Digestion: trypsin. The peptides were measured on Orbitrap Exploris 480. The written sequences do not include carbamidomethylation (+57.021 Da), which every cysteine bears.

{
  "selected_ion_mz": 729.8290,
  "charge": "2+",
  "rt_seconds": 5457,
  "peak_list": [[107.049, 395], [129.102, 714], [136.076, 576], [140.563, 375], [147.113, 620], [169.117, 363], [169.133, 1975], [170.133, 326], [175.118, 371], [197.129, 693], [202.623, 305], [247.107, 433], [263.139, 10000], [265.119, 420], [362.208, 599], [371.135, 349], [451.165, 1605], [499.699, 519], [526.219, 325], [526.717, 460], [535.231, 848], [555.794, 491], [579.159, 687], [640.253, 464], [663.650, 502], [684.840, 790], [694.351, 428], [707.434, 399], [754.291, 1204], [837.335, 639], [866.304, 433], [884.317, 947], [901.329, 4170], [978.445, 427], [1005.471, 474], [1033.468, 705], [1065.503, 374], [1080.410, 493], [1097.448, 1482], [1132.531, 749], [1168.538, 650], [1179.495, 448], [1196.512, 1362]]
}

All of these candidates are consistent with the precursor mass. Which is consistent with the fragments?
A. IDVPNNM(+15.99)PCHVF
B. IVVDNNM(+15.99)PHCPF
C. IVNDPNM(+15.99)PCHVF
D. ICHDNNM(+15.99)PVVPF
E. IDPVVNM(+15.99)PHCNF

ICHDNNM(+15.99)PVVPF, candidate D.

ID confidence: almost certain
Annotated peaks:
169.133: internal PV-CO
197.129: internal PV
263.139: y2
362.208: y3
451.165: b7(2+)
499.699: b8(2+)
640.253: b5
754.291: b6
837.335: b7-CH4SO
884.317: b7-NH3
901.329: b7
1080.410: b9-NH3
1097.448: b9
1179.495: b10-NH3
1196.512: b10